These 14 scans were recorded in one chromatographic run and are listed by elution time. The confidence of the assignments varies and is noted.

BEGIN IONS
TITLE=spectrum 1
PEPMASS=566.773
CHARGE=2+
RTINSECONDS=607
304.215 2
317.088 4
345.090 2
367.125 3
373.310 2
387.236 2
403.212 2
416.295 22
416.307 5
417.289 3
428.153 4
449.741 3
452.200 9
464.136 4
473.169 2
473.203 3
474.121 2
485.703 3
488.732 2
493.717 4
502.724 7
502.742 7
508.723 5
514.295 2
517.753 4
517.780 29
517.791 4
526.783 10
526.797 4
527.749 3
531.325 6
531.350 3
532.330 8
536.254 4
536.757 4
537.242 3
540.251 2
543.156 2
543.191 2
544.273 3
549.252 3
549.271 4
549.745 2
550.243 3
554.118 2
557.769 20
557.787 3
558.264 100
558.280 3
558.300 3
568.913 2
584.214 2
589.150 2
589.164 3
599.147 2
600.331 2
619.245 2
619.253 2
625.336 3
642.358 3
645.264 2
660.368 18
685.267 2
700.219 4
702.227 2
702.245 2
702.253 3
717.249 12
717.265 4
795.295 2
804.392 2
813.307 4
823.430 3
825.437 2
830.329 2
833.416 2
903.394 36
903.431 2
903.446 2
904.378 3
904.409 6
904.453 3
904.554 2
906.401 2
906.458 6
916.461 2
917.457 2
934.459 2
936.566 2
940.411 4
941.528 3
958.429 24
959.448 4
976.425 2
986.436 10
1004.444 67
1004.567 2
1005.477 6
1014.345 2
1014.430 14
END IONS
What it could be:
1) KTY[Phospho]EDLKR, 0.99
Bond coverage: 7 of 7 | Order taken from the database: none
Interpreted peaks:
416.295 y3
452.200 y6++
493.717 y7-H2O++
502.724 y7++
514.295 y4-NH3
517.780 precursor-H3PO4++
531.325 y4
557.769 precursor-H2O++
558.264 precursor-NH3++
584.214 b4-H2O
589.150 int. TY[Phospho]ED
642.358 y5-H2O
660.368 y5
700.219 b5-NH3
717.249 b5
813.307 b6-NH3
830.329 b6
903.394 y6
940.411 b7-H2O
958.429 b7
986.436 y7-H2O
1004.444 y7

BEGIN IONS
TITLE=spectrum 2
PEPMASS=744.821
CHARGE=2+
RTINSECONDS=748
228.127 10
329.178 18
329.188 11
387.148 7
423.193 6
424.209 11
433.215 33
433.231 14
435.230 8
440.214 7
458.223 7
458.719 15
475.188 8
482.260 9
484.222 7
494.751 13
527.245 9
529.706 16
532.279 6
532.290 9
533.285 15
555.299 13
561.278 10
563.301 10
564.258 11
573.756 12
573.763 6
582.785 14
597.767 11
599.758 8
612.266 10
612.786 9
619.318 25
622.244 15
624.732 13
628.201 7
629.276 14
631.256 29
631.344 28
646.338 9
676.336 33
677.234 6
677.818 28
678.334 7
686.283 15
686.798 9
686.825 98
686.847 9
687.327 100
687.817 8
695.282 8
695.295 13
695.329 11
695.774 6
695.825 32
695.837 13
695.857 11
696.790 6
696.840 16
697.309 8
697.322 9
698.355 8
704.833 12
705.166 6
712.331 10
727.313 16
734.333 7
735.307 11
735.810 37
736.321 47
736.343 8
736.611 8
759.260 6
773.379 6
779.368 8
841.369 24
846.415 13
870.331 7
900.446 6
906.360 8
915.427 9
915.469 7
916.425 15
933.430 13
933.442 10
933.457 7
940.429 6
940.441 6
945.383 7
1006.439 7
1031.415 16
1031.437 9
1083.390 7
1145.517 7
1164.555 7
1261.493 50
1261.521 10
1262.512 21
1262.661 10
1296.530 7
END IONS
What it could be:
1) VQTESS[Phospho]TGSVGSNR, 0.55
2) VQTESST[Phospho]GSVGSNR, 0.25
3) VQTES[Phospho]STGSVGSNR, 0.20
Interpreted peaks, assuming the first:
329.178 b3
433.215 y4
440.214 b4-H2O
458.223 b4
527.245 b5-H2O
532.279 y5
619.318 y6
622.244 y12-H2O++
631.256 y12++
676.336 y7
686.283 y13-H2O++
695.282 y13++
695.837 precursor-H3PO4++
735.810 precursor-H2O++
736.321 precursor-NH3++
846.415 y9-H3PO4
870.331 b8
933.442 y10-H3PO4
1031.415 y10
1261.493 y12
1296.530 b13-H2O

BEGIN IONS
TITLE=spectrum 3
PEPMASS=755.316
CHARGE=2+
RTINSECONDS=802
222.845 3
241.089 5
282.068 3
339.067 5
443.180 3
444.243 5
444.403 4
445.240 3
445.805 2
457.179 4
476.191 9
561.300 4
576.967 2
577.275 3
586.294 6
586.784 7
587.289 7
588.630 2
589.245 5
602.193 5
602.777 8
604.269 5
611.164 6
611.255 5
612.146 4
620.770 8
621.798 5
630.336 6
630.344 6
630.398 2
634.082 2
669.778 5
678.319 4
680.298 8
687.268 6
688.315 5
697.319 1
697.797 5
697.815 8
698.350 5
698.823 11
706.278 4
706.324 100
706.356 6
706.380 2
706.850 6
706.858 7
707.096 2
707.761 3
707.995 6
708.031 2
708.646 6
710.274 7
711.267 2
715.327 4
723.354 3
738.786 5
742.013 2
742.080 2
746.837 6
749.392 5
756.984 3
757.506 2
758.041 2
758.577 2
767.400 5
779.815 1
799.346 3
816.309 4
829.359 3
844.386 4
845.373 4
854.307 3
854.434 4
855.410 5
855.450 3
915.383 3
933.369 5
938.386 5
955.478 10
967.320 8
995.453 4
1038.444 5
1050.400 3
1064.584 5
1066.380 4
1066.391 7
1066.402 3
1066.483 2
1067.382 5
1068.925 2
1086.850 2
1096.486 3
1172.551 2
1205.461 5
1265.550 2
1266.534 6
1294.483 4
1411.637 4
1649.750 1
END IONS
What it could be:
1) GNSS[Phospho]ETSHSVPEAK, 0.60
2) GNS[Phospho]SETSHSVPEAK, 0.35
Interpreted peaks, assuming the first:
241.089 b3-H2O
444.243 y4
577.275 y11-H3PO4++
630.344 y6
669.778 y12++
706.324 precursor-H3PO4++
749.392 y7-H2O
767.400 y7
854.434 y8
955.478 y9
967.320 b9
1066.380 b10

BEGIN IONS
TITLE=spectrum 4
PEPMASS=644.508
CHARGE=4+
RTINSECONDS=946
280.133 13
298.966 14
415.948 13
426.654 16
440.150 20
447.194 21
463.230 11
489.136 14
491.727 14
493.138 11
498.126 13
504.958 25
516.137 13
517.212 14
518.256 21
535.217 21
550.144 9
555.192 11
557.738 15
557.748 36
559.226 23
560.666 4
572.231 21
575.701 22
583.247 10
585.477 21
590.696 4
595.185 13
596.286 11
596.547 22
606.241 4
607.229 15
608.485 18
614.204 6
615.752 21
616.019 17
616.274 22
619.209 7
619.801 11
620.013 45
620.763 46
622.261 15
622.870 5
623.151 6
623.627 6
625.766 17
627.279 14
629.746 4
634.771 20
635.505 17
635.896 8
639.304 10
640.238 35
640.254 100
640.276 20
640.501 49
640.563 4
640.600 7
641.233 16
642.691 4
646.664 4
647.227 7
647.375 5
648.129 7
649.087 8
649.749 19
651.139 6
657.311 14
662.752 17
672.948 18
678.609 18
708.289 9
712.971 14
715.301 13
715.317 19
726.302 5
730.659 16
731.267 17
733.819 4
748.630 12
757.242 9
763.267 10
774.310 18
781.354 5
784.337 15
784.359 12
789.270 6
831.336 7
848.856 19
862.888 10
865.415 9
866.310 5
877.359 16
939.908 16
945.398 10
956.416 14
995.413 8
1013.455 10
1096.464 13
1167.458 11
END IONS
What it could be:
1) RDS[Phospho]SSHEETGASHTLY[Phospho]GHGVC[Carbamidomethyl]K, 0.40
2) RDSSS[Phospho]HEETGASHTLY[Phospho]GHGVC[Carbamidomethyl]K, 0.25
3) RDSS[Phospho]SHEETGASHTLY[Phospho]GHGVC[Carbamidomethyl]K, 0.20
Interpreted peaks, assuming the first:
440.150 b7++
463.230 y4
555.192 b9++
557.738 y9++
559.226 b15+++
595.185 b5-H2O
620.013 precursor-H3PO4++++
640.238 b16+++
640.254 precursor-NH3++++
640.276 y6-NH3
640.501 precursor-NH3++++ M+1
657.311 y6
662.752 b12++
712.971 y19+++
731.267 b13++
733.819 y13++
784.337 y14++
848.856 y15++
1096.464 y9-H2O

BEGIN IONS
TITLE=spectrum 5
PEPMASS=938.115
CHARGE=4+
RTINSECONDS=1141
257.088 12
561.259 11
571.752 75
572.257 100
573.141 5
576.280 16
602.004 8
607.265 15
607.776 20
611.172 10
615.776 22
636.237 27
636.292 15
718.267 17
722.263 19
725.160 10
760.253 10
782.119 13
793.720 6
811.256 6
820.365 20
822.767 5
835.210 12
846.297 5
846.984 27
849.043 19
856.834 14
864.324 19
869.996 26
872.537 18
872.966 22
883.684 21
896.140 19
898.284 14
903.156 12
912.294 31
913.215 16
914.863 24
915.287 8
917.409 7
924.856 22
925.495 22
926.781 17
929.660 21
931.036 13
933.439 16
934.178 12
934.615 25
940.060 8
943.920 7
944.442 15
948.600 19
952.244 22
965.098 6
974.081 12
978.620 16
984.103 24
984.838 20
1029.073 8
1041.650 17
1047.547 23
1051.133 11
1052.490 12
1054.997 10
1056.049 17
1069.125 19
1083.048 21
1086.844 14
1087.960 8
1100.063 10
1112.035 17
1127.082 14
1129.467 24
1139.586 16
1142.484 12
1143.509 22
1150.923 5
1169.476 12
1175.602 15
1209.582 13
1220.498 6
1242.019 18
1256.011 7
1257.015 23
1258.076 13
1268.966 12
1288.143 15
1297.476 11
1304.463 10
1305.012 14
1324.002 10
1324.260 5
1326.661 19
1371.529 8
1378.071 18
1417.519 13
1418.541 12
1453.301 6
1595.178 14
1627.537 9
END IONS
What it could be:
1) QRS[Phospho]DDESPSTSSGSS[Phospho]DADQRDPAAPEPEEQEER, 0.10
2) QRS[Phospho]DDESPSTSSGS[Phospho]SDADQRDPAAPEPEEQEER, 0.10
3) QRS[Phospho]DDESPSTSS[Phospho]GSSDADQRDPAAPEPEEQEER, 0.10
4) QRS[Phospho]DDESPSTS[Phospho]SGSSDADQRDPAAPEPEEQEER, 0.05
Interpreted peaks, assuming the first:
561.259 y4
571.752 y9++
572.257 y9++ M+1
607.265 y10++
811.256 b6
846.297 b23+++
869.996 b24+++
898.284 b7
1142.484 y9
1268.966 b23++
1304.463 b24++
1378.071 y25++
1417.519 b26++

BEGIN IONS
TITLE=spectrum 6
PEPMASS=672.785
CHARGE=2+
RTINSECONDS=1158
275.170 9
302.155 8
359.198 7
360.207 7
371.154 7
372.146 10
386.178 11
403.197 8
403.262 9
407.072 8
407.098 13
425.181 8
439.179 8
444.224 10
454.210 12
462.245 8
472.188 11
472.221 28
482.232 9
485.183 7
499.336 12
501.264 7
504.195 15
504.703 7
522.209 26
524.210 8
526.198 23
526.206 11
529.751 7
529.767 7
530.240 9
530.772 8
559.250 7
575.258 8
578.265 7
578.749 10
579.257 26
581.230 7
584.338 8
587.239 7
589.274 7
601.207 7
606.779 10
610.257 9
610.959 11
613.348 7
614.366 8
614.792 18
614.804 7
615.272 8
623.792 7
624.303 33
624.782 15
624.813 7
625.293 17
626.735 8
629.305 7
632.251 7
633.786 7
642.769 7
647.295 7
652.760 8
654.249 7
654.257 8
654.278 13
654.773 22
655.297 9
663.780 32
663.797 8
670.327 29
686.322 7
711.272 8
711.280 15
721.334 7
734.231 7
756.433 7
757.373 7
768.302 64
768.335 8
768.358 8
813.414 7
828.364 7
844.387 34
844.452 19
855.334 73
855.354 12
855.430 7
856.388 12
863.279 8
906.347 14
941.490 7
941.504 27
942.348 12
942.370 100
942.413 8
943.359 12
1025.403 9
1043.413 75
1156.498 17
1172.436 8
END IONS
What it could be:
1) GMLTSSGGQS[Phospho]PSR, 0.80
2) GMLTSSGGQSPS[Phospho]R, 0.15
Interpreted peaks, assuming the first:
302.155 b3
359.198 y3
403.197 b4
472.221 b5-H2O
522.209 y10++
526.206 y4
529.767 y11-H3PO4++
559.250 b6-H2O
578.749 y11++
623.792 precursor-H3PO4++
654.257 y5
663.780 precursor-H2O++
670.327 y7-H3PO4
711.280 y6
757.373 y8-H3PO4
768.302 y7
844.387 y9-H3PO4
855.334 y8
942.370 y9
1025.403 y10-H2O
1043.413 y10
1156.498 y11

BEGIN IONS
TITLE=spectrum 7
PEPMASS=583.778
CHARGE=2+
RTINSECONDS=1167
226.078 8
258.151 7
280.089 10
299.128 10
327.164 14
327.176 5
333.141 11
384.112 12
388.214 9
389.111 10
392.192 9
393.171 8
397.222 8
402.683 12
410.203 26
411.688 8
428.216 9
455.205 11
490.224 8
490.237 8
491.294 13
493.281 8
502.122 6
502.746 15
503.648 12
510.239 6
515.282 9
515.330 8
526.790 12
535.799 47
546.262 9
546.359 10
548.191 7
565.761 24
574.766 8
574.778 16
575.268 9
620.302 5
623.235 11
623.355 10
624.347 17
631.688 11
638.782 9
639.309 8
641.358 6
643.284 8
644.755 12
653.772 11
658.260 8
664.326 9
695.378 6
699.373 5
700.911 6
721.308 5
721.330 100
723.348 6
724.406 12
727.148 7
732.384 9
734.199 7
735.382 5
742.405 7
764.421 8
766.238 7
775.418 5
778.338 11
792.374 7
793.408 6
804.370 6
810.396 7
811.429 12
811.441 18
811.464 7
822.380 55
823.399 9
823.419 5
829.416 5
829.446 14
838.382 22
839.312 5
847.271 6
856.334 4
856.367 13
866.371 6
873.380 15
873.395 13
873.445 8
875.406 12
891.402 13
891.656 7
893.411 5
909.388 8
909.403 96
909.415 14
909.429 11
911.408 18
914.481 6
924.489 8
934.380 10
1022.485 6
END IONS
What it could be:
1) GSISTPNS[Phospho]PVK, 0.98
Bond coverage: 5 of 10 | Order taken from the database: G1-S2, P6-N7, S8-K11
Interpreted peaks:
327.164 b4-H2O
402.683 y7-H2O++
411.688 y7++
428.216 b5-H2O
455.205 y8++
502.746 y9-H2O++
510.239 y4
546.262 y10-H2O++
574.766 precursor-H2O++
575.268 precursor-NH3++
623.355 y6-H3PO4
639.309 b7-H2O
721.330 y6
724.406 y7-H3PO4
804.370 y7-H2O
811.429 y8-H3PO4
822.380 y7
823.399 b9-H3PO4
891.402 y8-H2O
909.403 y8
1022.485 y9

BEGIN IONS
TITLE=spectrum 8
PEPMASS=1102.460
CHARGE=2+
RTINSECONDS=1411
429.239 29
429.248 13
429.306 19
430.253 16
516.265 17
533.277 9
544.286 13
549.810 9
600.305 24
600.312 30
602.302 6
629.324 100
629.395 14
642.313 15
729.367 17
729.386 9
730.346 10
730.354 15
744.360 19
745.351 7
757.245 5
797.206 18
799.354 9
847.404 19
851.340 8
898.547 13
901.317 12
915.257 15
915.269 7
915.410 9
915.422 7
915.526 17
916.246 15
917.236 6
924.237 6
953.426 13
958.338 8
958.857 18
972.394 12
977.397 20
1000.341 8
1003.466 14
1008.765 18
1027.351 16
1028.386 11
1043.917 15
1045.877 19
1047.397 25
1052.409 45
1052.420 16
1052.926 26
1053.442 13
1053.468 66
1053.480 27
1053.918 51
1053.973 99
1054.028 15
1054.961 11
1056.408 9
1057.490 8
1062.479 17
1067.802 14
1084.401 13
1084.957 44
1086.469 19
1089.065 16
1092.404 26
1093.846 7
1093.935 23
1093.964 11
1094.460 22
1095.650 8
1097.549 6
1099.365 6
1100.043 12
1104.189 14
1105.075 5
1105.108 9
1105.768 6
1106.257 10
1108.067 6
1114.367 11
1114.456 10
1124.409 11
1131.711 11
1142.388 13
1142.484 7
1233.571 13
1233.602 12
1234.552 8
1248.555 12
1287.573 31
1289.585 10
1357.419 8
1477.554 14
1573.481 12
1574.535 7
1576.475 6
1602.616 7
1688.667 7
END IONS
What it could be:
1) LSSEVS[Phospho]GSGSGNFGEEGNPQGK, 0.35
2) LSSEVSGSGS[Phospho]GNFGEEGNPQGK, 0.30
3) LSSEVSGS[Phospho]GSGNFGEEGNPQGK, 0.25
Interpreted peaks, assuming the first:
429.248 y4
516.265 b5
600.312 y6
642.313 b7-H3PO4
915.422 y9
953.426 y20-H3PO4++
1028.386 b11
1053.468 precursor-H3PO4++
1053.973 precursor-H3PO4++ M+1
1062.479 y10
1093.935 precursor-NH3++
1124.409 b12-H2O
1233.571 y12
1248.555 b14-H3PO4
1688.667 y17

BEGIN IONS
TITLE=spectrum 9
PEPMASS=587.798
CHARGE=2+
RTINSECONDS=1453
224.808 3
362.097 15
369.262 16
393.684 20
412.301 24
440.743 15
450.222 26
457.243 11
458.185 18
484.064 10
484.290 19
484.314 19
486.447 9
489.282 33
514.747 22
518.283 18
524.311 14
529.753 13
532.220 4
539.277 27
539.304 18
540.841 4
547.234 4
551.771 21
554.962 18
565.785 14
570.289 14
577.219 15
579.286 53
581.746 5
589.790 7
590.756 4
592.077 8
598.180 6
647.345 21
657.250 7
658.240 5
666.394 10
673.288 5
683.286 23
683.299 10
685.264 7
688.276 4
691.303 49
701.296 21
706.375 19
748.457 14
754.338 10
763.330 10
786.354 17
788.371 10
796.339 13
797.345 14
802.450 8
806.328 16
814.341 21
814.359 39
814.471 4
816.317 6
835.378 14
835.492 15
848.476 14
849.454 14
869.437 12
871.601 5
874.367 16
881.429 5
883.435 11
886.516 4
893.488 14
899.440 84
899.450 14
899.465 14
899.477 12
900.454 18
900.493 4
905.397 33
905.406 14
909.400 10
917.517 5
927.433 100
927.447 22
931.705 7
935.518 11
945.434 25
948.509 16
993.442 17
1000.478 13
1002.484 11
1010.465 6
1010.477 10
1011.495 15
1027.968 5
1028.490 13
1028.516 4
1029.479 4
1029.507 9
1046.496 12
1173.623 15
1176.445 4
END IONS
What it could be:
1) IRVDY[Phospho]SITK, 0.99
Bond coverage: 6 of 8 | Order taken from the database: I1-R2, Y5-S6
Interpreted peaks:
369.262 b3
484.290 b4
514.747 b8++
579.286 precursor-NH3++
673.288 y5-H2O
691.303 y5
786.354 a6
796.339 b6-H2O
806.328 y6
814.341 b6
899.440 a7
905.406 y7
927.433 b7
1010.465 b8-H2O
1028.490 b8

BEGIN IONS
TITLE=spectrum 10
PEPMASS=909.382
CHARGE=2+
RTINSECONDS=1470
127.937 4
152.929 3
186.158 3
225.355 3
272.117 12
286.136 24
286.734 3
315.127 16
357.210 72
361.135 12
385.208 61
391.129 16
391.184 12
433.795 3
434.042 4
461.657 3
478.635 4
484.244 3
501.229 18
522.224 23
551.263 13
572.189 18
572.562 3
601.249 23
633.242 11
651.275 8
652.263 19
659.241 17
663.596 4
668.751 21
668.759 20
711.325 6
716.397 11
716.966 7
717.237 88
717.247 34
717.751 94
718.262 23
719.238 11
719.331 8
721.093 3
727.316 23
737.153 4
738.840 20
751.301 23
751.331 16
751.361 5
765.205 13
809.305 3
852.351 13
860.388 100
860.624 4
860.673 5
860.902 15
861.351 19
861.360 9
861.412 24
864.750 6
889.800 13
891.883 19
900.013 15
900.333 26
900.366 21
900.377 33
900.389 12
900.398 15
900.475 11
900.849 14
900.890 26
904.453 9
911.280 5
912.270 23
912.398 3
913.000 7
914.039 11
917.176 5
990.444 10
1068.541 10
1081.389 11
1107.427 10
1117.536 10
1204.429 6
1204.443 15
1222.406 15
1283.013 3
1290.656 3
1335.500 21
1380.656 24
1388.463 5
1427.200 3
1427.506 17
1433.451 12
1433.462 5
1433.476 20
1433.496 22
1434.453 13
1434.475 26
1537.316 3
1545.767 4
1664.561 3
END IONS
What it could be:
1) ENVSALDMEKES[Phospho]EEK, 0.90
Bond coverage: 5 of 14 | Order taken from the database: E1-A5, D7-M8, E9-K10, S12-K15
Interpreted peaks:
501.229 b5
572.189 y4
711.325 b7-H2O
738.840 y13-H3PO4++
860.388 b8
900.377 precursor-H2O++
900.849 precursor-NH3++
1117.536 b10
1204.443 y9

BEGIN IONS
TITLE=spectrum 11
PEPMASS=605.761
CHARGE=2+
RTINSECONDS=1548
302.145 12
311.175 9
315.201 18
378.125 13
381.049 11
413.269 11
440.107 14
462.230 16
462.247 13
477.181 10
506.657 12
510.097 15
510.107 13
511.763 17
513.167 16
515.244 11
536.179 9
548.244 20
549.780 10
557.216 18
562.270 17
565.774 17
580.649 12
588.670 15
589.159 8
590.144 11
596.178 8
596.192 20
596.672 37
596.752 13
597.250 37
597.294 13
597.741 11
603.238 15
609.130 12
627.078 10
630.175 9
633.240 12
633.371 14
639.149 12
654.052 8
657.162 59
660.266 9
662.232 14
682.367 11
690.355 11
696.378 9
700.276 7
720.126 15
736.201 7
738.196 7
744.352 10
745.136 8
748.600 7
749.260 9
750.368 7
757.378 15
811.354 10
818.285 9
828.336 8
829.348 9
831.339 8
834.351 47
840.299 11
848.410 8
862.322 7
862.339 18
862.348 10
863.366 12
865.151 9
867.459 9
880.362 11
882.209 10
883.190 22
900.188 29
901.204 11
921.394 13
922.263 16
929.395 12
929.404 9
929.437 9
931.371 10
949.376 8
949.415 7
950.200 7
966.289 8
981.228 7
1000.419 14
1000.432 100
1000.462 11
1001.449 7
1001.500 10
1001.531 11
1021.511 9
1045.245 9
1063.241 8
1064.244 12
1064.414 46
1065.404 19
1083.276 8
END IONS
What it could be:
1) DRY[Phospho]FSLSDK, 0.90
Bond coverage: 6 of 8 | Order taken from the database: R2-F4
Interpreted peaks:
462.247 y4
548.244 y8++
596.752 precursor-H2O++
597.250 precursor-NH3++
662.232 b4
749.260 b5
834.351 a6
862.348 b6
931.371 b7-H2O
949.376 b7
1064.414 b8

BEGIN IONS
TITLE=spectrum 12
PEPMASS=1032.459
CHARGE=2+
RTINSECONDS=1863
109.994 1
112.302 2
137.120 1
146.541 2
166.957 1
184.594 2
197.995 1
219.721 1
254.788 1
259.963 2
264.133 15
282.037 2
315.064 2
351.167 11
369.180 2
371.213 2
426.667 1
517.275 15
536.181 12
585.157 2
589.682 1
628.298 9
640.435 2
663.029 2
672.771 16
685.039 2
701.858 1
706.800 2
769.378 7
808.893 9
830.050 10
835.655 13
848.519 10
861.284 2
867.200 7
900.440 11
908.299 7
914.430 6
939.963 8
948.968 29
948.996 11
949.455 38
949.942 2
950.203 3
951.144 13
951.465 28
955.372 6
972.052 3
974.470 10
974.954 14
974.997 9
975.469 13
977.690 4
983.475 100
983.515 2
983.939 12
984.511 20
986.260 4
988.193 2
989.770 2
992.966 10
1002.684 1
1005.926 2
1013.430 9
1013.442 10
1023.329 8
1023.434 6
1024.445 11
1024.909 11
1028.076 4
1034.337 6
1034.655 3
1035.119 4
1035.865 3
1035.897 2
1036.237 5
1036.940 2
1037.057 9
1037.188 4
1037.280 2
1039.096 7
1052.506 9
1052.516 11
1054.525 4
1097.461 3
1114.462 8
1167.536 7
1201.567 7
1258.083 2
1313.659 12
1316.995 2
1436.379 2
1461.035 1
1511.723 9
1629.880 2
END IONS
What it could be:
1) S[Phospho]PPSSSEIFTPAHEENVR, 0.90
Bond coverage: 6 of 17 | Order taken from the database: P3-S5, S6-F9, P11-E14, E15-R18
Interpreted peaks:
264.133 b3-H3PO4
351.167 b4-H3PO4
369.180 int. PPSS
371.213 y3-NH3
517.275 y4
536.181 b5
628.298 y5-H2O
900.440 y16++
914.430 b9-H3PO4
939.963 y17-H2O++
948.968 y17++
951.465 y8
983.475 precursor-H3PO4++
1052.516 y9
1511.723 y13-NH3

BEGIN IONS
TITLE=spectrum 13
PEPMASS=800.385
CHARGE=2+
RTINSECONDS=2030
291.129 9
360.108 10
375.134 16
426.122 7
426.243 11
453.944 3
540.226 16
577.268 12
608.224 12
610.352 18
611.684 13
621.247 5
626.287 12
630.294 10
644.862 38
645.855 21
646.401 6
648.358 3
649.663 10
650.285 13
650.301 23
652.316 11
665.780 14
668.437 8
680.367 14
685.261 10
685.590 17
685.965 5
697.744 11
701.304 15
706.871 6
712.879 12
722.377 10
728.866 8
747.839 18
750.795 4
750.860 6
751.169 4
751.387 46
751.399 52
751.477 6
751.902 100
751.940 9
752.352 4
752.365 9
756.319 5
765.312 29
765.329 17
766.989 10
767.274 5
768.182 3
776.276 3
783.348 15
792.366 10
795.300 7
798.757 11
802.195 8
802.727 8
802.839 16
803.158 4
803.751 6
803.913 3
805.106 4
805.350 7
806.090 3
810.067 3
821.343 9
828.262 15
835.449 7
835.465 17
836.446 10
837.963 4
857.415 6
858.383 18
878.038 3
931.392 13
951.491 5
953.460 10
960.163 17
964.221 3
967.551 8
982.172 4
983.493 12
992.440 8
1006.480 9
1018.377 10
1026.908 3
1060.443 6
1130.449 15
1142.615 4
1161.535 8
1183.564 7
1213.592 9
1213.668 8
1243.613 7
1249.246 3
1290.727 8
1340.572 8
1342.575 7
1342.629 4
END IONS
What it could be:
1) LGSESQYS[Phospho]PTPLLK, 0.60
Interpreted peaks:
668.437 y6
751.399 precursor-H3PO4++
765.329 b7
1130.449 b10
1213.592 y10
1340.572 b12
1342.629 y11

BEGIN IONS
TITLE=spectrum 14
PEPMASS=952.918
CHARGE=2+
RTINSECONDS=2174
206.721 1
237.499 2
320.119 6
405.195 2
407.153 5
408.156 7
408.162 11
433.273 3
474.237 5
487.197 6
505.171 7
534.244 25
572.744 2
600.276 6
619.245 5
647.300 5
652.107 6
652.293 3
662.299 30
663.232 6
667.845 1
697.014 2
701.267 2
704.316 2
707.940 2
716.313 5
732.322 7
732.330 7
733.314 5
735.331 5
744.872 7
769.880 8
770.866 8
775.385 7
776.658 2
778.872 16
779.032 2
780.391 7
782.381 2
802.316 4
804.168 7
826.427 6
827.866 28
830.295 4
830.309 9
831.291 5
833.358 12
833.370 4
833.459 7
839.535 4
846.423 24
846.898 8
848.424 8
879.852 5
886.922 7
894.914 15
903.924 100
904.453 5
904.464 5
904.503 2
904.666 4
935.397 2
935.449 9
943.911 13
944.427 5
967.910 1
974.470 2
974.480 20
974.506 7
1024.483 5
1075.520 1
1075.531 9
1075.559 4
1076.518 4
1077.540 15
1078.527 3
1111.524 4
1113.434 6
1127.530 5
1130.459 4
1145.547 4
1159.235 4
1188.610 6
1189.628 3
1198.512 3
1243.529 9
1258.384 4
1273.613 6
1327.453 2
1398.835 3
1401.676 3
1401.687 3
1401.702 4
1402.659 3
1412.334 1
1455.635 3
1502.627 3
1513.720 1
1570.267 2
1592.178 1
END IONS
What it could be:
1) SYSS[Phospho]PDITQAIQEEEK, 0.90
2) SYS[Phospho]SPDITQAIQEEEK, 0.10
Bond coverage: 9 of 15 | Order taken from the database: S1-Y2, S3-D6, E14-K16
Interpreted peaks, assuming the first:
320.119 b3-H2O
405.195 y3
407.153 b4-H3PO4
534.244 y4
619.245 b6-H3PO4
662.299 y5
732.322 b7-H3PO4
775.385 y6
778.872 y14-H3PO4++
827.866 y14++
830.295 b7
833.370 b8-H3PO4
846.423 y7
903.924 precursor-H3PO4++
943.911 precursor-H2O++
974.480 y8
1075.531 y9
1130.459 b10
1145.547 b11-H3PO4
1188.610 y10
1243.529 b11
1273.613 b12-H3PO4
1402.659 b13-H3PO4

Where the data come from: The sample analysed here came from Homo sapiens. Recorded for this sample: strain: HEK293T; material: cell lysate; extract: TiO2 phosphopeptide enrichment. Proteins were proteolysed with trypsin.